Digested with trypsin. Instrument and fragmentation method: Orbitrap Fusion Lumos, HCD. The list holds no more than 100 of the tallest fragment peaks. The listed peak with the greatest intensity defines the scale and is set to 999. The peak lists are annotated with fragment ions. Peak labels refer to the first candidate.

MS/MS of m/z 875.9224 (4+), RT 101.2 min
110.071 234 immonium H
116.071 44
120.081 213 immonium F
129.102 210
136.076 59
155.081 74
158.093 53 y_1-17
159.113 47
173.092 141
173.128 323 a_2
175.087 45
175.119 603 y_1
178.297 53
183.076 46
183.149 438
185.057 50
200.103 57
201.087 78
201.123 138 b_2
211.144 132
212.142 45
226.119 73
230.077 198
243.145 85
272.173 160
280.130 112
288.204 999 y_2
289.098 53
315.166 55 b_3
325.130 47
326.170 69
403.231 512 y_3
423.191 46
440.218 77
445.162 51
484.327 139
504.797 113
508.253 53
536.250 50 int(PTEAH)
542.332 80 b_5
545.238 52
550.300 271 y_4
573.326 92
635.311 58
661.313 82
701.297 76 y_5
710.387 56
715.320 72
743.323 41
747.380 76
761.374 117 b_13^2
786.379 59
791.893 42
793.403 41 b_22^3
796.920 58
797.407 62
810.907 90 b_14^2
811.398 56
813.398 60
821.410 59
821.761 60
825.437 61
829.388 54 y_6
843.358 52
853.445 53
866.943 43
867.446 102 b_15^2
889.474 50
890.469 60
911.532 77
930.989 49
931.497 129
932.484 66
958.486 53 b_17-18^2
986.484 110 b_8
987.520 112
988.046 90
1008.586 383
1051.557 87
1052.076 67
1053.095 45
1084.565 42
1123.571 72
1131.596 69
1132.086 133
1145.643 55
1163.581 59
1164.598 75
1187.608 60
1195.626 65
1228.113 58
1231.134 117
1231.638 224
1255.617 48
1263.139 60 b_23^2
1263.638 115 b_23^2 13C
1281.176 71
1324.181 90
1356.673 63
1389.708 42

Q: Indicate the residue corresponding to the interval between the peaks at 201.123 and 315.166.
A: The observed gap, 114.043, agrees with the residue mass of asparagine (N), 114.043.

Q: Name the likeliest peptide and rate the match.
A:
1) TVNKVC[+57.0215]FHPTEAHVLLSGSQDGFM[+15.9949]KC[+47.9847]FDLR - 90%